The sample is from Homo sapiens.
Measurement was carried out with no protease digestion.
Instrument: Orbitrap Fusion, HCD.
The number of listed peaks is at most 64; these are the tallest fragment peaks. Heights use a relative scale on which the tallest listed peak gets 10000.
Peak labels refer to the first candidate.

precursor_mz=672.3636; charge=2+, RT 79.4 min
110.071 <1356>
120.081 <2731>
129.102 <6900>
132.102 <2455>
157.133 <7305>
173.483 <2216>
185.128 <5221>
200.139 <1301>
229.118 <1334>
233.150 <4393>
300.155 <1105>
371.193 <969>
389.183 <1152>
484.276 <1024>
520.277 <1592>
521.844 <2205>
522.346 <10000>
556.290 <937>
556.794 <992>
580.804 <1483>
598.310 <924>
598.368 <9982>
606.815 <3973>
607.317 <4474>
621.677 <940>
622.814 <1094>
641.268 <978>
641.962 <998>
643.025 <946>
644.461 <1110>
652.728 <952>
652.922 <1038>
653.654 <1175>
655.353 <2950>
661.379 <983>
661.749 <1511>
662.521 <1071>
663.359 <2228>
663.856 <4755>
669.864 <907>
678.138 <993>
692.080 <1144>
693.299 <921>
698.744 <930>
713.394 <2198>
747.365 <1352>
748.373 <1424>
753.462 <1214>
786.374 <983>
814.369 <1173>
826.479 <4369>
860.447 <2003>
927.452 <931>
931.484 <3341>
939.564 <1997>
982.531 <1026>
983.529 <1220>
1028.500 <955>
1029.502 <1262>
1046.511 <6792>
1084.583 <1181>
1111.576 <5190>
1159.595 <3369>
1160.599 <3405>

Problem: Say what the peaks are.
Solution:
ion	m/z
y1 +L	132.10
y2 +T	233.15
y6	747.37
y7 +L	860.45
y8 +A	931.48
y9 +D	1046.51
y10 +I	1159.60
b2 +AL	185.13
b5 +IDA	484.28
b7 +LR	753.46
b9 +DN	982.53
b10 +E	1111.58
b10^2	556.29
b11^2 +T	606.82
y9-H2O	1028.50
a2	157.13
p-H2O^2	663.36
int(ID)	229.12
int(IDA)	300.16
b10^2+i	556.79
b11^2+i	607.32
b9+i	983.53
y10+i	1160.60

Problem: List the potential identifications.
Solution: ALIDALRDNETL
ID confidence: high

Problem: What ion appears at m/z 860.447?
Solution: You are looking at y7 at m/z 860.447, which corresponds to the last 7 residues (LRDNETL), charge 1+.

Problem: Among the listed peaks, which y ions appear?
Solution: y1, y2, y6, y7, y8, y9 and y10.

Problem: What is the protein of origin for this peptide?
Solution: Tropomodulin-3 (TMOD3, Q9NYL9), residues 274 to 285.